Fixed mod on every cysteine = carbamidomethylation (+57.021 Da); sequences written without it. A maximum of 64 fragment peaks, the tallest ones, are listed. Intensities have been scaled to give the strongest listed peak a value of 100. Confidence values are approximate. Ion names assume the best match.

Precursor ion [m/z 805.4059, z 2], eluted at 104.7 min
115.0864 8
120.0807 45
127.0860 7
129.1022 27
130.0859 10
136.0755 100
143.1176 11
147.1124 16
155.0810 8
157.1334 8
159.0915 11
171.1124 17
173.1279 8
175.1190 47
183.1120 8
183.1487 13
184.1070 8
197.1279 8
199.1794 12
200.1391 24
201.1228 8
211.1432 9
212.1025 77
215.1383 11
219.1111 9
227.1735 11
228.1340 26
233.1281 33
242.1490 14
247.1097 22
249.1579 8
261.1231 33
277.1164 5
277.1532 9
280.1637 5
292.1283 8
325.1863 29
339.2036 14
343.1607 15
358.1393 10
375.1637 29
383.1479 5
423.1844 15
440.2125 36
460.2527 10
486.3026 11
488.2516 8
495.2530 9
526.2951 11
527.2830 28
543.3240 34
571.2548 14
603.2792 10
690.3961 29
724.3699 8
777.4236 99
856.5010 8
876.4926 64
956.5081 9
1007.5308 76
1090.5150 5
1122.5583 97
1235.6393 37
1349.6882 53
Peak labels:
175.12 y1
486.30 y4
543.32 y5
690.40 y6
777.42 y7
876.49 y8
1007.53 y9
1122.56 y10
1235.64 y11
1349.69 y12
261.12 b2
375.16 b3
488.25 b4
603.28 b5
526.30 y5-NH3
358.14 b3-NH3
233.13 a2
460.25 a4
127.09 int(GP-CO)
155.08 int(GP)
184.11 int(PN-CO)
197.13 int(TL-H2O)
200.14 int(NL-CO)
212.10 int(PN)
215.14 int(TL)
228.13 int(NL)
292.13 int(SFG)
325.19 int(PNL)
343.16 int(NLD)
440.21 int(PNLD)
571.25 int(PNLDM)
120.08 F immonium
136.08 Y immonium
First choice: YPNLDMVSFGPTLR, probability 99%
Modifications: none
Molecular formula: C73H112N18O21S
Theoretical neutral mass: 1608.7970 Da
Precursor mass error: +0.1 ppm
Explained intensity: 76%
Bond coverage: 10 of 13
Neutral mass: 1608.797 Da

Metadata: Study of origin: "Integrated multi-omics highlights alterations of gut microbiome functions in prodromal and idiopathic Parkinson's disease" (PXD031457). Multi-omics study (metagenomics, metatranscriptomics, metabolomics and metaproteomics) of fecal microbiomes from people with Parkinson's disease, people with idiopathic REM sleep behaviour disorder (a prodrome of Parkinson's disease) and healthy controls. These runs are label-free metaproteomics of stool samples, aimed at functional differences of the gut microbiome between the groups. The sample: organism: human gut metagenome; material: feces. The protein sample was treated with trypsin for digestion. The spectra were recorded on Q Exactive HF.